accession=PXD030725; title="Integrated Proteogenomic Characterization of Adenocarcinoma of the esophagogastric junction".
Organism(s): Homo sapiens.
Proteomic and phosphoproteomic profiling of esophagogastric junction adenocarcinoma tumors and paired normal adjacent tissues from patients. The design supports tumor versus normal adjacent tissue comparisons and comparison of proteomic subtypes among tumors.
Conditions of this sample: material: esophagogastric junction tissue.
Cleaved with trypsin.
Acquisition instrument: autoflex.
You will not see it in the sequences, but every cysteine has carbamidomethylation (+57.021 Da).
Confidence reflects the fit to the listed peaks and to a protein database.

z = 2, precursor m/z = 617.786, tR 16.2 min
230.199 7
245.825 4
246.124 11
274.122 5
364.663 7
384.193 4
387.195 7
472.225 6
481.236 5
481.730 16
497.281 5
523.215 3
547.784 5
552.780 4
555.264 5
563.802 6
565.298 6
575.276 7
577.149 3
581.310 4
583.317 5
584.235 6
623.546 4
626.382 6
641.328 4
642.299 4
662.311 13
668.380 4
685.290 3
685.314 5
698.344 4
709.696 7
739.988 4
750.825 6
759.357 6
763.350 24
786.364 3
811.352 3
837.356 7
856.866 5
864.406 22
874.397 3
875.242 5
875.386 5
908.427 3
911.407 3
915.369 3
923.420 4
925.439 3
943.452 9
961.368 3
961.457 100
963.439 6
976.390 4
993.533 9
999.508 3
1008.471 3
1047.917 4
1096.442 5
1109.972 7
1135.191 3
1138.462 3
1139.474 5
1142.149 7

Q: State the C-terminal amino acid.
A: That is arginine (R).

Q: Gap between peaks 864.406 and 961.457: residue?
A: Subtraction gives 97.051, which matches the residue mass of proline (P) (97.053).

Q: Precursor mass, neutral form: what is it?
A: It is 1233.557 Da, since (m/z − 1.00728) × 2 gives that value.

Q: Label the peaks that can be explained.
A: 246.124 a2, 274.122 b2, 472.225 b4, 481.236 y9++, 555.264 b5-H2O, 575.276 y5, 642.299 b6-H2O, 662.311 y6, 763.350 y7, 864.406 y8, 943.452 y9-H2O, 961.457 y9

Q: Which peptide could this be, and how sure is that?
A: CIPTTSGEDVR
Reliability: very strong

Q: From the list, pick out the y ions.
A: y5, y6, y7, y8 and y9.

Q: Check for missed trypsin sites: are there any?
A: Zero.

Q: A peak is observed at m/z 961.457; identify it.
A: At m/z 961.457 the ion is y9, which denotes the last 9 residues (PTTSGEDVR), charge 1+.

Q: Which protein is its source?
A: Utrophin (UTRN, P46939), residues 3117 to 3127.